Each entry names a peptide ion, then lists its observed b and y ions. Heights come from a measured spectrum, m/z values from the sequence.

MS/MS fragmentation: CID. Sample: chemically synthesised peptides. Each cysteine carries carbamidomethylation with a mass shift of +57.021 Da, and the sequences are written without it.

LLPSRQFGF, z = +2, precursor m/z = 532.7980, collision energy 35
227.175 / 50 (b2)
411.260 / 10 (b4)
419.714 / 999 (y7++)
450.259 / 10 (b8++)
838.421 / 150 (y7)

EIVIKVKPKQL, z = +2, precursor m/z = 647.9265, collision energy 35
243.134 / 459 (b2)
260.160 / 98 (y2)
307.205 / 33 (y5++)
341.729 / 82 (b6++)
342.202 / 491 (b3)
356.739 / 33 (y6++)
388.255 / 82 (y3)
405.776 / 33 (b7++)
420.787 / 164 (y7++)
454.302 / 33 (b8++)
455.286 / 262 (b4)
477.329 / 213 (y8++)
485.308 / 737 (y4)
518.350 / 475 (b9++)
526.863 / 950 (y9++)
582.379 / 802 (b10++)
583.381 / 573 (b5)
613.403 / 753 (y5)
682.450 / 557 (b6)
712.472 / 852 (y6)
810.545 / 295 (b7)
840.567 / 999 (y7)
907.598 / 33 (b8)
953.651 / 540 (y8)
1035.693 / 344 (b9)
1052.719 / 328 (y9)

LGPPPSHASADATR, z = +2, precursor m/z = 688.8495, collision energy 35
347.204 / 70 (y3)
506.744 / 40 (y10++)
555.270 / 140 (y11++)
603.797 / 999 (y12++)
620.300 / 30 (y6)
632.307 / 150 (y13++)
757.399 / 20 (b8)
828.396 / 30 (y8)
915.468 / 20 (b10)
1012.481 / 110 (y10)
1030.495 / 70 (b11)
1109.533 / 130 (y11)

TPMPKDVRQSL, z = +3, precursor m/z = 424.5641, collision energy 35
132.102 / 23 (y1)
199.108 / 116 (b2)
330.148 / 70 (b3)
335.665 / 46 (b6++)
347.193 / 70 (y3)
359.198 / 139 (y6++)
385.199 / 116 (b7++)
463.250 / 46 (b8++)
471.772 / 999 (y8++)
503.294 / 70 (y4)
527.279 / 70 (b9++)
537.292 / 837 (y9++)
555.296 / 23 (b5)
570.795 / 232 (b10++)
585.819 / 813 (y10++)
602.362 / 93 (y5)
670.323 / 23 (b6)
717.389 / 70 (y6)
942.537 / 23 (y8)

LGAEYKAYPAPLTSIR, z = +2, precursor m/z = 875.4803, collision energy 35
371.193 / 20 (b4)
476.283 / 20 (y4)
534.256 / 60 (b5)
608.856 / 30 (y11++)
662.351 / 80 (b6)
686.420 / 110 (y6)
690.388 / 100 (y12++)
733.388 / 190 (b7)
754.909 / 20 (y13++)
757.457 / 30 (y7)
790.428 / 20 (y14++)
818.938 / 30 (y15++)
854.509 / 999 (y8)
896.451 / 320 (b8)
993.504 / 10 (b9)
1017.573 / 519 (y9)
1064.541 / 50 (b10)
1088.610 / 559 (y10)
1216.705 / 130 (y11)
1379.768 / 40 (y12)
1575.842 / 10 (b15)

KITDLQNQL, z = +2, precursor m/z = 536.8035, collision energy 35
242.186 / 120 (b2)
260.160 / 60 (y2)
343.234 / 110 (b3)
374.203 / 210 (y3)
407.227 / 80 (b7++)
458.261 / 80 (b4)
471.256 / 999 (b8++)
502.262 / 180 (y4)
571.345 / 250 (b5)
615.346 / 60 (y5)
699.404 / 380 (b6)
730.373 / 90 (y6)
813.446 / 110 (b7)
831.421 / 70 (y7)
941.505 / 90 (b8)

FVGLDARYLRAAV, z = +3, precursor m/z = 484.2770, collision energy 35
247.144 / 60 (b2)
416.262 / 20 (y4)
417.250 / 10 (b4)
460.277 / 80 (y8++)
461.743 / 10 (b8++)
517.791 / 30 (y9++)
518.285 / 30 (b9++)
532.277 / 20 (b5)
603.314 / 999 (b6)
652.378 / 20 (y12++)

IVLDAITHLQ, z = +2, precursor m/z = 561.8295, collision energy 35
213.160 / 210 (b2)
260.160 / 90 (y2)
326.244 / 60 (b3)
397.219 / 140 (y3)
399.211 / 40 (y7++)
432.253 / 20 (b8++)
441.271 / 80 (b4)
455.753 / 190 (y8++)
488.795 / 120 (b9++)
498.267 / 300 (y4)
505.287 / 110 (y9++)
512.308 / 130 (b5)
611.351 / 170 (y5)
625.392 / 150 (b6)
682.388 / 120 (y6)
726.440 / 60 (b7)
797.415 / 280 (y7)
863.499 / 140 (b8)
910.499 / 999 (y8)
976.583 / 310 (b9)
1009.568 / 30 (y9)

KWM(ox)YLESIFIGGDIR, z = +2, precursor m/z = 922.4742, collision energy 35
288.203 / 170 (y2)
315.182 / 10 (b2)
460.251 / 20 (y4)
462.217 / 10 (b3)
517.273 / 160 (y5)
610.338 / 20 (y11++)
625.280 / 20 (b4)
630.357 / 80 (y6)
721.363 / 10 (b12++)
738.364 / 40 (b5)
777.425 / 280 (y7)
778.876 / 80 (b13++)
858.427 / 140 (y14++)
867.407 / 90 (b6)
890.509 / 999 (y8)
954.439 / 20 (b7)
977.541 / 230 (y9)
1067.523 / 80 (b8)
1106.584 / 200 (y10)
1214.591 / 50 (b9)
1219.668 / 110 (y11)
1327.676 / 100 (b10)
1382.731 / 120 (y12)
1384.697 / 30 (b11)
1529.767 / 70 (y13)
1556.745 / 170 (b13)
1669.829 / 20 (b14)
1715.846 / 20 (y14)

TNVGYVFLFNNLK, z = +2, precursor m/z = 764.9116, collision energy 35
216.098 / 20 (b2)
260.197 / 10 (y2)
315.166 / 50 (b3)
372.188 / 30 (b4)
374.240 / 50 (y3)
488.283 / 260 (y4)
535.251 / 130 (b5)
634.320 / 220 (b6)
635.351 / 549 (y5)
657.366 / 120 (y11++)
714.388 / 20 (y12++)
748.435 / 340 (y6)
781.388 / 50 (b7)
894.472 / 130 (b8)
895.504 / 999 (y7)
994.572 / 629 (y8)
1041.540 / 100 (b9)
1155.583 / 30 (b10)
1157.635 / 130 (y9)
1214.657 / 420 (y10)
1269.626 / 20 (b11)
1313.725 / 120 (y11)
1382.710 / 40 (b12)

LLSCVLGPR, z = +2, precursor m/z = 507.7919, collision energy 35
175.119 / 25 (y1)
227.175 / 247 (b2)
272.172 / 99 (y2)
314.207 / 62 (b3)
329.193 / 530 (y3)
394.708 / 197 (y7++)
442.277 / 395 (y4)
451.250 / 62 (y8++)
474.238 / 49 (b4)
541.346 / 333 (y5)
573.307 / 123 (b5)
686.391 / 345 (b6)
701.376 / 99 (y6)
743.412 / 49 (b7)
788.408 / 999 (y7)
840.465 / 25 (b8)
901.492 / 37 (y8)

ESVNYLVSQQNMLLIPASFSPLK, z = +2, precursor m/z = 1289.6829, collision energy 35
444.282 / 10 (y4)
678.382 / 30 (y6)
805.409 / 10 (b7)
846.472 / 999 (y8)
937.016 / 30 (y17++)
959.556 / 220 (y9)
1072.640 / 100 (y10)
1148.558 / 20 (b10)
1185.724 / 70 (y11)
1316.765 / 20 (y12)
1393.642 / 30 (b12)
1430.808 / 50 (y13)
1506.726 / 40 (b13)
1558.866 / 50 (y14)
1619.810 / 100 (b14)
1686.925 / 30 (y15)
1732.894 / 370 (b15)
1773.957 / 140 (y16)
1873.025 / 30 (y17)
1986.109 / 10 (y18)

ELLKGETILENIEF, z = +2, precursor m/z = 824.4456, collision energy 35
243.134 / 30 (b2)
356.218 / 110 (b3)
408.213 / 100 (y3)
484.313 / 70 (b4)
499.300 / 30 (b9++)
522.256 / 120 (y4)
541.334 / 50 (b5)
620.843 / 190 (b11++)
646.840 / 40 (y11++)
651.298 / 210 (y5)
670.377 / 310 (b6)
677.385 / 60 (b12++)
703.382 / 320 (y12++)
741.906 / 200 (b13++)
764.383 / 949 (y6)
771.425 / 320 (b7)
877.467 / 160 (y7)
884.509 / 999 (b8)
978.514 / 200 (y8)
997.593 / 589 (b9)
1107.557 / 30 (y9)
1126.635 / 490 (b10)
1164.578 / 190 (y10)
1240.678 / 539 (b11)
1292.673 / 140 (y11)
1353.762 / 40 (b12)
1405.757 / 60 (y12)

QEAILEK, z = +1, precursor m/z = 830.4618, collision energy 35
258.108 / 160 (b2)
276.155 / 120 (y2)
329.146 / 210 (b3)
389.239 / 629 (y3)
442.230 / 290 (b4)
502.324 / 280 (y4)
555.314 / 210 (b5)
573.361 / 999 (y5)
684.356 / 709 (b6)
702.403 / 140 (y6)